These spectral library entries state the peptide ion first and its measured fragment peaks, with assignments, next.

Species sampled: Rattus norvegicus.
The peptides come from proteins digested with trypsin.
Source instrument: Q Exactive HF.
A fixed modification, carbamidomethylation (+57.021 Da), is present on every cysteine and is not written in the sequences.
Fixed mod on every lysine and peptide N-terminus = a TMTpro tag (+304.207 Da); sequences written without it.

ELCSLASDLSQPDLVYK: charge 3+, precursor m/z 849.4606
614.383,100 "y2"
1038.615,81 "y6"
794.403,63 "b4"
1180.583,56 "b8"
907.487,50 "b5"
978.524,49 "b6"
451.320,39 "y1"
776.393,37 "b4-H2O"
889.476,34 "b5-H2O"
713.452,34 "y3"
326.171,28 "internal PDL"
213.087,25 "internal PD"
707.371,23 "b3"
685.383,16
826.535,16 "y4"
1065.556,15 "b7"
1293.668,15 "b9"
1380.701,13 "b10"
434.257,13 "b1"
1362.689,13 "b10-H2O"
547.341,11 "b2"
879.491,11 "a5"
703.394,11
941.562,9 "y5"
1508.759,8 "b11"
1490.747,8 "b11-H2O"
201.123,8 "internal SL"
425.239,7 "internal PDLV"
1162.570,7 "b8-H2O"
397.244,7
1148.662,6 "y7-H2O"
305.214,5 "tag ion"
216.098,4 "internal SQ"
1397.726,4
256.093,4 "internal ASD-H2O"
1253.706,4 "y8"
1047.546,4 "b7-H2O"
230.170,4
274.103,4 "internal ASD"
1149.650,4 "y7-NH3"
120.081,4
185.092,4 "internal PD-CO"
316.150,4 "internal SDL"
766.407,3 "a4"
409.208,3
388.288,3
616.357,3
298.177,3
324.119,3
385.171,3
173.128,3 "internal SL-CO"
387.187,3 "internal LASD"
229.118,3 "internal DL"
832.491,3
950.532,3 "a6"
233.180,3
679.377,3 "a3"
613.381,2
861.480,2
474.219,2
1020.609,2 "y6-H2O"
379.234,2
919.469,2
1265.672,2 "a9"
Estimated probability: 99%